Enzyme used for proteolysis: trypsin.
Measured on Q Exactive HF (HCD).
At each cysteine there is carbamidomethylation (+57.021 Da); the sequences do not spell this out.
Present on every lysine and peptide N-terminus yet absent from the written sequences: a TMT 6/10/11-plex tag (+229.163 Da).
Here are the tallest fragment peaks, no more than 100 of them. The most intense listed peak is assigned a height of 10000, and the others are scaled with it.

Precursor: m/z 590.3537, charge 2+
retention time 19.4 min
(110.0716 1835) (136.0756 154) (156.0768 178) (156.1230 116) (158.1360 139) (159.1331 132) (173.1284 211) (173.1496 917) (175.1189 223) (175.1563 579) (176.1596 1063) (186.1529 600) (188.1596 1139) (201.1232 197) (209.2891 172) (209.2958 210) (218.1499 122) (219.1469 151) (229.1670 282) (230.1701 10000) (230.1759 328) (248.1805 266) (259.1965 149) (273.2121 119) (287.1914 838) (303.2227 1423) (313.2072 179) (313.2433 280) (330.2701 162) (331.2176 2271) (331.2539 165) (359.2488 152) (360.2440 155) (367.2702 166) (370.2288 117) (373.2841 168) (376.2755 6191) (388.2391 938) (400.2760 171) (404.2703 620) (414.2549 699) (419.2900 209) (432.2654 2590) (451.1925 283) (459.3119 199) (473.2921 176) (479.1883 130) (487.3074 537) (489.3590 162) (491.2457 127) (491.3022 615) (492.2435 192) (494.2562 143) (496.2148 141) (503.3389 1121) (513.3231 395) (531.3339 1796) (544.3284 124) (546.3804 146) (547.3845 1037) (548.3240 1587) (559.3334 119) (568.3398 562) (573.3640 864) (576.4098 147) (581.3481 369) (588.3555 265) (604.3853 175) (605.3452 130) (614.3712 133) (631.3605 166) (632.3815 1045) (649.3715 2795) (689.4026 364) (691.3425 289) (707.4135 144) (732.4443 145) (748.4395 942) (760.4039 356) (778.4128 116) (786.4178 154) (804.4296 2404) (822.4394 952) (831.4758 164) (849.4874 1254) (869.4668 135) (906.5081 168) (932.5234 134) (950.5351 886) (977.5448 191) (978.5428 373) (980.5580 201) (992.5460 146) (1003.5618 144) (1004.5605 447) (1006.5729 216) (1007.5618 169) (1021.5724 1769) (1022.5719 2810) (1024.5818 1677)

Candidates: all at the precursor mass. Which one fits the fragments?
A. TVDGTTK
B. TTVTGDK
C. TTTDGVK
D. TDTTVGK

Option: B; peptide: TTVTGDK. Matched b and y ion counts: 4 for A, 12 for B, 6 for C and 4 for D.

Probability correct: 99%
Peak labels: 230.17: intact tag; 376.28: y1; 649.37: y4; 432.27: b2; 804.43: b6; 331.22: b1; 531.33: b3; 548.32: y3; 303.22: a1; 849.49: y6; 503.34: a3; 632.38: b4; 748.44: y5; 414.25: b2-H2O; 404.27: a2; 491.30: y2; 513.32: b3-H2O; 581.35: prec-H2O^2; 689.40: b5; 173.13: internal TV-CO; 201.12: internal TV; 473.29: y2-H2O; 604.39: a4; 631.36: y4-H2O; 831.48: y6-H2O; 786.42: b6-H2O; 359.25: y1-NH3; 614.37: b4-H2O